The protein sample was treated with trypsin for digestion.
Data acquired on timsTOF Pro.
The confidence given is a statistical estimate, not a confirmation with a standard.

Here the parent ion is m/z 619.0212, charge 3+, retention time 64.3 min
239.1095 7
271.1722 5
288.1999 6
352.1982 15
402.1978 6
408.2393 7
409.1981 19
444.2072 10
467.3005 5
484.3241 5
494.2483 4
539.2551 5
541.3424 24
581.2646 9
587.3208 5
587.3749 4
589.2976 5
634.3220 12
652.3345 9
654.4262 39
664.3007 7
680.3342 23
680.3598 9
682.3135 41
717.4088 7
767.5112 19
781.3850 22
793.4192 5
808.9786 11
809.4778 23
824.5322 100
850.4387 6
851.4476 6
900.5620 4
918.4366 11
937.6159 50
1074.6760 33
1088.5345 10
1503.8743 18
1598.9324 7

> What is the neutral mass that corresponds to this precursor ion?
Mass (neutral) 1854.042 Da, computed as (m/z − 1.00728) × 3.

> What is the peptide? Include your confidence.
THLAGSDVHLGILGPVIR
Confidence: 99%

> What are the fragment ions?
288.1999 y2, 484.3241 y4, 541.3424 y5, 271.1722 y5^2, 654.4262 y6, 767.5112 y7, 824.5322 y8, 937.6159 y9, 1074.6760 y10, 587.3749 y11^2, 1503.8743 y15, 808.9786 y16^2, 239.1095 b2, 352.1982 b3, 682.3135 b7, 781.3850 b8, 918.4366 b9, 1088.5345 b11, 467.3005 y4-NH3, 1598.9324 y16-H2O, 664.3007 b7-H2O

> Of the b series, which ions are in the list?
b2, b3, b7, b8, b9 and b11.

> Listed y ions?
y2, y4, y5, y6, y7, y8, y9, y10, y11, y15 and y16.

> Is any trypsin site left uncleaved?
There are none.

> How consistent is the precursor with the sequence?
The m/z should be 619.0231 in theory, so the error is -3.1 ppm.